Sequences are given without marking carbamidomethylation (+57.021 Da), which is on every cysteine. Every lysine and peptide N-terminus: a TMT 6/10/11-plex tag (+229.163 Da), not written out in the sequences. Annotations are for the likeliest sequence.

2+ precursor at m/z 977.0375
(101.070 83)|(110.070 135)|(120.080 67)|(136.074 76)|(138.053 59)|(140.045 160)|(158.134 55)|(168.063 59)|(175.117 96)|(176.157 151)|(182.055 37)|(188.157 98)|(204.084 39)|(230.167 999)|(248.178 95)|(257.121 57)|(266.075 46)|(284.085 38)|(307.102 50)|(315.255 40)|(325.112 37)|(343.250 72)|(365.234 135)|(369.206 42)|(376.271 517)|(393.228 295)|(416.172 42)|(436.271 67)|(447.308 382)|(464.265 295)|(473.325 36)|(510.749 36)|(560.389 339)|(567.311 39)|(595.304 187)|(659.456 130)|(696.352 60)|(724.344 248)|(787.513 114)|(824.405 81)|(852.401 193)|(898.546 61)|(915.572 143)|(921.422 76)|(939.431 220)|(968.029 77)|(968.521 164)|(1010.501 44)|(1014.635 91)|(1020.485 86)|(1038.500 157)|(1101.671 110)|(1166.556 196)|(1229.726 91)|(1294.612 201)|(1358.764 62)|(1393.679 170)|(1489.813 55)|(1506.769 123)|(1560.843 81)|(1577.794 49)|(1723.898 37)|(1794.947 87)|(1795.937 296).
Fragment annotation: 376.27 y1 +K, 447.31 y2 +A, 560.39 y3 +L, 659.46 y4 +V, 787.51 y5 +Q, 915.57 y6 +Q, 1014.64 y7 +V, 1101.67 y8 +S, 1229.73 y9 +Q, 1358.76 y10 +E, 1489.81 y11 +M, 1560.84 y12 +A, 393.23 b1 +Y, 464.27 b2 +A, 595.30 b3 +M, 724.34 b4 +E, 852.40 b5 +Q, 939.43 b6 +S, 1038.50 b7 +V, 1166.56 b8 +Q, 1294.61 b9 +Q, 1393.68 b10 +V, 1506.77 b11 +L, 1577.79 b12 +A, 898.55 y6-NH3, 921.42 b6-H2O, 1020.49 b7-H2O, 365.23 a1, 436.27 a2, 567.31 a3, 696.35 a4, 824.41 a5, 1010.50 a7, 968.03 parent-H2O^2, 968.52 parent-NH3^2, 257.12 int(QQ), 101.07 immonium Q, 136.07 immonium Y, 230.17 whole tag
Candidate: YAMEQSVQQVLAK
Certainty: firm
Modified residues: only the fixed ones | Formula: C81[13C]8H147N19[15N]2O25S | Theoretical neutral mass: 1952.0807 Da | Error: -10.4 ppm | Intensity explained: 77% | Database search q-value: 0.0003 | Protein: RRM domain-containing protein (NEMVEDRAFT_v1g89765, A7RQK4) | Position in protein: 26-38 | Precursor neutral mass: 1952.060 Da

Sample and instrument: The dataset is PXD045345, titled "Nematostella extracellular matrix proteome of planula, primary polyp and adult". Taxonomy: Nematostella vectensis. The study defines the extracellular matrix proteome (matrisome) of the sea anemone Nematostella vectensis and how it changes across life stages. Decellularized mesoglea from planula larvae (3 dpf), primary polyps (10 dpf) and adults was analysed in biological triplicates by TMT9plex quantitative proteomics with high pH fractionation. Digest: trypsin. Acquisition was done on Q Exactive.